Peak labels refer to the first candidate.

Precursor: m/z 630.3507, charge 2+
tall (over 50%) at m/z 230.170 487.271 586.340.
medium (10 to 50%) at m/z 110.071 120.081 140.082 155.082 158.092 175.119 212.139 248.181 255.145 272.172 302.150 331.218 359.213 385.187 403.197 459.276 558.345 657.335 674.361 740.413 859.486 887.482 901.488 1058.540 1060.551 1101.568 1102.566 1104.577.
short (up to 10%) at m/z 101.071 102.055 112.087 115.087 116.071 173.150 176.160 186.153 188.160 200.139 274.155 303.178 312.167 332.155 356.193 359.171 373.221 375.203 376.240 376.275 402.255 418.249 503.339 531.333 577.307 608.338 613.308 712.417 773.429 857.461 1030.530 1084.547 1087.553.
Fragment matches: 175.12 is y1; 272.17 is y2; 373.22 is y3; 577.31 is y5; 674.36 is y6; 773.43 is y7; 901.49 is y8; 359.21 is b1; 487.27 is b2; 586.34 is b3; 740.41 is b5; 887.48 is b6; 158.09 is y1-NH3; 255.15 is y2-NH3; 356.19 is y3-NH3; 657.34 is y6-NH3; 331.22 is a1; 459.28 is a2; 558.35 is a3; 712.42 is a5; 859.49 is a6; 155.08 is internal PG; 302.15 is internal PGF; 403.20 is internal PGFT; 101.07 is imm Q; 102.06 is imm E; 112.09 is imm R-NH3; 120.08 is imm F; 230.17 is cleaved tag
Assignment: [TMT6plex]-EQVPGFTPR
Reliability: secure
Competing matches: -
Modified residues: a TMT 6/10/11-plex tag on the N-terminus; Theoretical neutral mass: 1258.6873 Da; Mass error: -0.3 ppm; Observed mass: 1258.687 Da

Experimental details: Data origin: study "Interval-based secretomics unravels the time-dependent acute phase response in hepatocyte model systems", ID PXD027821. The biological source of the sample is Homo sapiens. Sample details: material: secretome (cell culture supernatant). Protease: trypsin. Analysis was carried out on Q Exactive.